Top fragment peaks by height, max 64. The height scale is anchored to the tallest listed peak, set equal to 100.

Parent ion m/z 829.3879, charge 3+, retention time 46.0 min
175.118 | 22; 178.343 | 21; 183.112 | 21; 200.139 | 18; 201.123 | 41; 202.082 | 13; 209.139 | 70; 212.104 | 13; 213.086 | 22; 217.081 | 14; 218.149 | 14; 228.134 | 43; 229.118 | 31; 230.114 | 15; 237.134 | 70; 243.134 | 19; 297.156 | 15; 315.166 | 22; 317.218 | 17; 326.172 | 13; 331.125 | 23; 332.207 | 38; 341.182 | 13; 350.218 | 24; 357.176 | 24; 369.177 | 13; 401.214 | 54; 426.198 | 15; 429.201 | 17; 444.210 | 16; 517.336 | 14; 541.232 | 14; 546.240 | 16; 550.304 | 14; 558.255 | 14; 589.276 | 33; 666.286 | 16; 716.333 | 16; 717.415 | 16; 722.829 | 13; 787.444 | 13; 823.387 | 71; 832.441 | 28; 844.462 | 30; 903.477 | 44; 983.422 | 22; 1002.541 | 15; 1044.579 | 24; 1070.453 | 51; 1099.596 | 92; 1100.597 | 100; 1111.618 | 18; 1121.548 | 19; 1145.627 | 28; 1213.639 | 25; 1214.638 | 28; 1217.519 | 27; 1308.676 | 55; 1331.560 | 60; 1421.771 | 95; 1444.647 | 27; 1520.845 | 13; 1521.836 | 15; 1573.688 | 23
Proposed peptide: VEQTGVDALEINFSC(+57.02)PHGMPER
Confidence: 99%
Elemental formula: C105H164N30O36S2 | Calculated monoisotopic mass: 2485.1366 Da | Precursor mass error: +2.1 ppm | Matched intensity: 29% | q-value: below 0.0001 | Stretches of unproven order: V1-E2, T4-L9, P16-H17, G18-M19, P20-E21
What each peak is: 823.39 -> y7, 1331.56 -> y11, 401.21 -> y3, 1070.45 -> y9, 201.12 -> a2, 589.28 -> y5, 229.12 -> b2, 1217.52 -> y10, 1444.65 -> y12, 357.18 -> b3, 1573.69 -> y13, 983.42 -> y8, 175.12 -> y1, 429.20 -> int(DALE), 666.29 -> y11 2+, 722.83 -> y12 2+
Likely also present: LNSENPVADAESIVAK, 2+, precursor 828.93. Ions: 218.15 -> y2, 228.13 -> b2, 315.17 -> b3, 317.22 -> y3, 444.21 -> b4, 517.34 -> y5, 558.26 -> b5, 717.42 -> y7, 832.44 -> y8, 903.48 -> y9, 1002.54 -> y10, 1099.60 -> y11, 1213.64 -> y12

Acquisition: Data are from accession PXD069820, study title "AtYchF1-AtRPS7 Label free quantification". The sample derives from Arabidopsis thaliana. Label-free proteomics of Arabidopsis seedlings overexpressing AtYchF1 or AtRPS7 in their respective knockdown mutant backgrounds. Lines expressing interaction-deficient mutant forms are included to assess the functional significance of the YchF1–RPS7 interaction, with Columbia wild type as a control. The protease used was trypsin. The measurements used Orbitrap Fusion Lumos as the mass spectrometer and HCD for fragmentation.